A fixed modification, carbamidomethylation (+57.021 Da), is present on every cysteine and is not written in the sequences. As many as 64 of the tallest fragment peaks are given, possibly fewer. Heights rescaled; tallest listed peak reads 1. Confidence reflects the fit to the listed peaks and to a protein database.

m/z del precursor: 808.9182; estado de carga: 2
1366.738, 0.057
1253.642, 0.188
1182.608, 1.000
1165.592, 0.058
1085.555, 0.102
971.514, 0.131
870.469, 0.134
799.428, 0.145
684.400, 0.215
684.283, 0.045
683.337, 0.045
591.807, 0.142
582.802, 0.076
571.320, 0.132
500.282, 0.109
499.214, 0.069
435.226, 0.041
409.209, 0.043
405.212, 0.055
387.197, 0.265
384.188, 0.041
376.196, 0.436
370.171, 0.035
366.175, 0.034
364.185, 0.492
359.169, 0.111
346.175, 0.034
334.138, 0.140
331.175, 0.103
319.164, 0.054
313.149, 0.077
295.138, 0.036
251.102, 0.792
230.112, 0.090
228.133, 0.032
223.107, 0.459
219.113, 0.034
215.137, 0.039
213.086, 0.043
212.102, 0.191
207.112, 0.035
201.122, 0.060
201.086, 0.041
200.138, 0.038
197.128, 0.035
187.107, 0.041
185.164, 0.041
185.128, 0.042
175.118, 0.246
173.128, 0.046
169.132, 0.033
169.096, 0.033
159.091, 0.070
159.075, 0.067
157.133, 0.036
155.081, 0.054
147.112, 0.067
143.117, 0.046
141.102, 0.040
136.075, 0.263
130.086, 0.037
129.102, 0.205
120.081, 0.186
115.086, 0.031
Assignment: SYLAPNTADLALPDR - 99%
Precursor error: +0.8 ppm
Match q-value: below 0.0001
From protein: SAP domain-containing protein (PHATRDRAFT_43037, B7FQE7)
Residues: 138-152
Measured neutral mass: 1615.822 Da
Stretches of unproven order: S1-Y2, P13-D14
Ions assigned: 175.118 [y1], 387.197 [y3], 500.282 [y4], 571.320 [y5], 684.400 [y6], 799.428 [y7], 870.469 [y8], 971.514 [y9], 1085.555 [y10], 1182.608 [y11], 591.807 [y11^2], 1253.642 [y12], 1366.738 [y13], 251.102 [b2], 364.185 [b3], 435.226 [b4], 370.171 [y3-NH3], 582.802 [y11-H2O^2], 346.175 [b3-H2O], 223.107 [a2], 141.102 [int AP-CO], 157.133 [int LA-CO], 169.096 [int AP], 185.128 [int LA], 212.102 [int PN], 213.086 [int PD], 295.138 [int PNT-H2O], 313.149 [int PNT], 384.188 [int APNT], 499.214 [int PNTAD], 136.075 [immonium Y]

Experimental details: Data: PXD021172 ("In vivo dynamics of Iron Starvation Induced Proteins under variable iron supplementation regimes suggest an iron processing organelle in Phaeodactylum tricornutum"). Derived from Phaeodactylum tricornutum. Conditions of this sample: material: cells. The proteins were cleaved with trypsin. What were the spectra measured on? Q Exactive Plus.